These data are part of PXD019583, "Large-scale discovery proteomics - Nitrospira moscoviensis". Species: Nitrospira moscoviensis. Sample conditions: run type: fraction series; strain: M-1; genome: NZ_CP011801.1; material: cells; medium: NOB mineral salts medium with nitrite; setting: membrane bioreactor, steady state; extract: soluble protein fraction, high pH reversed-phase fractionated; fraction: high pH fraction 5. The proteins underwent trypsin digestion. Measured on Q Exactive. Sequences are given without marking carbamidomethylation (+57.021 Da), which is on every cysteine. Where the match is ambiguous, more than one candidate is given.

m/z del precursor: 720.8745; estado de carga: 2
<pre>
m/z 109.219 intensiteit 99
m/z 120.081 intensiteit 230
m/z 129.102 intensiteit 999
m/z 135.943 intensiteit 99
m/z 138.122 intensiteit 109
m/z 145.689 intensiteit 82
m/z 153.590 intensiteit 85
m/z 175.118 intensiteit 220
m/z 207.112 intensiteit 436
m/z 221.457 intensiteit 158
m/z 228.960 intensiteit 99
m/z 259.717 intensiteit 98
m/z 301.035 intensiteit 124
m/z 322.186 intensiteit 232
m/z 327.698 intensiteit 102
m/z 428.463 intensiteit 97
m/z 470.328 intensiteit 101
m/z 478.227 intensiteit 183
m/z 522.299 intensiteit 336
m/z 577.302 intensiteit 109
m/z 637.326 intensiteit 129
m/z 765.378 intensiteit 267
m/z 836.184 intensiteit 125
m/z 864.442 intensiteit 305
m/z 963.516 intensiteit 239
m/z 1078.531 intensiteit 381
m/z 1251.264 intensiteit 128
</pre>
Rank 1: SFKDVVQDYIAR [99%]
Modifications: none
Explained intensity: 51%
Cleavages seen: 7 of 11
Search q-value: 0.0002
Protein: Uncharacterized protein (NITMOv2_2944, A0A0K2GEQ7)
Residues: 23-34
Stretches of unproven order: S1-K3, Y9-A11
Marked peaks: F immonium at 120.08 | y1+ at 175.12 | a2+ at 207.11 | b4+ at 478.23 | y4+ at 522.30 | b5+ at 577.30 | y5+ at 637.33 | y6+ at 765.38 | y7+ at 864.44 | y8+ at 963.52 | y9+ at 1078.53